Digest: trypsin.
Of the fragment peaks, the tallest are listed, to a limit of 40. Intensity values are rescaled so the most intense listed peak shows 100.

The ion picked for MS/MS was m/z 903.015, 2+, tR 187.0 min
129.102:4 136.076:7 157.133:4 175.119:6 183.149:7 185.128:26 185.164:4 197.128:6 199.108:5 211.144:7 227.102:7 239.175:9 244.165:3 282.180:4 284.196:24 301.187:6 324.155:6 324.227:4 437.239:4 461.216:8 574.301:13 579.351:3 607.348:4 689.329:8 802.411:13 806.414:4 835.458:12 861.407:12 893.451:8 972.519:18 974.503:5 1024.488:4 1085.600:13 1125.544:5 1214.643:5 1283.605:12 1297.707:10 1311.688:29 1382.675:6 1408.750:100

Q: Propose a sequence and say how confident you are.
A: LAVLPPELGILDLC[+57.0215]GPK
Reliability: high, 99%

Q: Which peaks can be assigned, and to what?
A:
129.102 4 y1-18
136.076 7 n/a
157.133 4 a2
175.119 6 n/a
183.149 7 int LP-28
185.128 26 b2
185.164 4 n/a
197.128 6 n/a
199.108 5 int PE-28
211.144 7 int LP
227.102 7 int PE
239.175 9 n/a
244.165 3 y2
282.180 4 n/a
284.196 24 b3
301.187 6 y3
324.155 6 int PPE
324.227 4 n/a
437.239 4 int LPPE
461.216 8 y4
574.301 13 y5
579.351 3 n/a
607.348 4 int PPELGI
689.329 8 y6
802.411 13 y7
806.414 4 n/a
835.458 12 n/a
861.407 12 n/a
893.451 8 n/a
972.519 18 y9
974.503 5 n/a
1024.488 4 n/a
1085.600 13 y10
1125.544 5 n/a
1214.643 5 y11
1283.605 12 n/a
1297.707 10 n/a
1311.688 29 y12
1382.675 6 n/a
1408.750 100 y13

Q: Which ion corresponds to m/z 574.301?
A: The identity of the m/z 574.301 peak is y5: the last 5 residues (LCGPK), charge 1+.

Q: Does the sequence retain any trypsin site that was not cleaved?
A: None were missed.

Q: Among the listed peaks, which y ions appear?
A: y2, y3, y4, y5, y6, y7, y9, y10, y11, y12 and y13.